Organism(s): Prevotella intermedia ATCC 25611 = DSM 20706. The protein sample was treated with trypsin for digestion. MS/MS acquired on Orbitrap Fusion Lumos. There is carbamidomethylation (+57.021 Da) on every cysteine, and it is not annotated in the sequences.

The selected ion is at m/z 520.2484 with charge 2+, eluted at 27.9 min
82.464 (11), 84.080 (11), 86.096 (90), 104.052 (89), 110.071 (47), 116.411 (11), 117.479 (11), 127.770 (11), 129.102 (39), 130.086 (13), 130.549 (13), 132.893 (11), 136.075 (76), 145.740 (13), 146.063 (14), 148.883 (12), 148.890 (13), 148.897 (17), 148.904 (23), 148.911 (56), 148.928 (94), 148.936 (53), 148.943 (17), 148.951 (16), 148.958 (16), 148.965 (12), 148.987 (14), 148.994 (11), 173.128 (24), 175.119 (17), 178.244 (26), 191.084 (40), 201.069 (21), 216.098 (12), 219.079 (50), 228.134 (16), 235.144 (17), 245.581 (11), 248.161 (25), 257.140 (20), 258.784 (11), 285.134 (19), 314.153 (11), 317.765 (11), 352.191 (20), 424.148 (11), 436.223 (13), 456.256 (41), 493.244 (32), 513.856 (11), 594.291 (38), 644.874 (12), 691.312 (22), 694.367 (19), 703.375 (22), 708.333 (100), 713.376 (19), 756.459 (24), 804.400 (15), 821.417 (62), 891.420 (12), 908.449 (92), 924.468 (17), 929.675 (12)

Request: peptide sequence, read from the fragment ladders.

Precursor at m/z 520.2484 and 2+, hence neutral mass 1038.482 Da.

We read the y series from the C-terminus, starting from water plus a proton (19.018):
y2 248.161: +229.143 = a mass that would fit K + T
y4 436.223: +188.062 = a mass that would fit G + M, or S + T
y5 493.244: +57.021 = G
y6 594.291: +101.047 = T
y7 708.333: +114.042 = N
y8 821.417: +113.084 = L/I
y9 908.449: +87.032 = S
The last y ion falls 131.04 short of MH+, which corresponds to M

Combined: MSLNTG<gap 188.062><gap 229.143>. These steps give only the mass of each gap. I and L are not distinguished.

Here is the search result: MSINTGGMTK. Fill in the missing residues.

188.062: GM, 188.062 by calculation
229.143: TK, 229.143 by calculation
The peptide's calculated mass is 1038.484 Da.

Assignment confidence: 99%
Peak annotations: 84.080: Imm-K-17 | 86.096: Imm-L/I | 104.052: Imm-M | 129.102: y1-18 | 130.086: y1-17 | 191.084: a2 | 201.069: b2-18 | 216.098: internal NT | 219.079: b2 | 228.134: internal IN | 248.161: y2 | 314.153: b3-18 | 436.223: y4 | 493.244: y5 | 594.291: y6 | 691.312: y7-17 | 708.333: y7 | 821.417: y8 | 891.420: y9-17 | 908.449: y9